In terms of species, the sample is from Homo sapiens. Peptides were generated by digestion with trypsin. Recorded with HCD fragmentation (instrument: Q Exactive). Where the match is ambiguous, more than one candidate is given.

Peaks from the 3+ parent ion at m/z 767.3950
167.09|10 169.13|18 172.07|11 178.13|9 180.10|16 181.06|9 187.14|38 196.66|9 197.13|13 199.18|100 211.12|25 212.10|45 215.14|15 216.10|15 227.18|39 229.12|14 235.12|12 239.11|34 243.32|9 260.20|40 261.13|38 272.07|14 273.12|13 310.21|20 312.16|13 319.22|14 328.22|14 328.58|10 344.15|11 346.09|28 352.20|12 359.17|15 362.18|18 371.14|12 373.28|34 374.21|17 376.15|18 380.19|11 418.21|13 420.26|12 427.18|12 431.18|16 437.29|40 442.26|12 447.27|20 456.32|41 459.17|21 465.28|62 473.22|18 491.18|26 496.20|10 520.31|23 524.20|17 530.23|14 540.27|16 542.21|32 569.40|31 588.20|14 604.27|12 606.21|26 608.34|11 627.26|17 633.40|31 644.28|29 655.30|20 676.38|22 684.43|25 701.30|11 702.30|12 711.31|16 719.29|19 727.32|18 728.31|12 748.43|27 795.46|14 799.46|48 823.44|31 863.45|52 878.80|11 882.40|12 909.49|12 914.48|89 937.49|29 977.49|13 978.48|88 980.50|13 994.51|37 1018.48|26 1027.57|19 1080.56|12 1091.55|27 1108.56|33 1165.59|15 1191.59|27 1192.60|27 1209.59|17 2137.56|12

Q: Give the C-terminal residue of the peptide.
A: Lysine, K.

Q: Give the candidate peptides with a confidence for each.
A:
- IITHPNFNGNTLDN[+0.9840]DIM[+15.9949]LIK | 99%

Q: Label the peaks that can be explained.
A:
y3++	187.14
a2+	199.18
b2+	227.18
y2+	260.20
int GNT	273.12
b3-H2O+	310.21
b3+	328.22
int LDN[+0.9840]	344.15
int DN[+0.9840]D	346.09
int ITH	352.20
int PNF	359.17
y3+	373.28
int IM[+15.9949]L	374.21
int DIM[+15.9949]	376.15
a4+	437.29
b4-H2O+	447.27
y4-CH4SO+	456.32
int LDN[+0.9840]D	459.17
b4+	465.28
int PNFN	473.22
int N[+0.9840]DIM[+15.9949]	491.18
y4+	520.31
int PNFNG	530.23
y5-CH4SO+	569.40
y5+	633.40
int PNFNGN	644.28
b6+	676.38
y6-CH4SO+	684.43
y6+	748.43
a7+	795.46
b7+	823.44
y7+	863.45
b16-NH3++	882.40
a8+	909.49
y8-CH4SO+	914.48
b8+	937.49
b9-NH3+	977.49
y8+	978.48
b9+	994.51
y9-CH4SO+	1027.57
a10+	1080.56
y9+	1091.55
b10+	1108.56
b11-H2O+	1191.59
y10+	1192.60
b11+	1209.59

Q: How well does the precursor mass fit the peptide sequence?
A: Computed m/z 767.3912, giving +4.9 ppm error.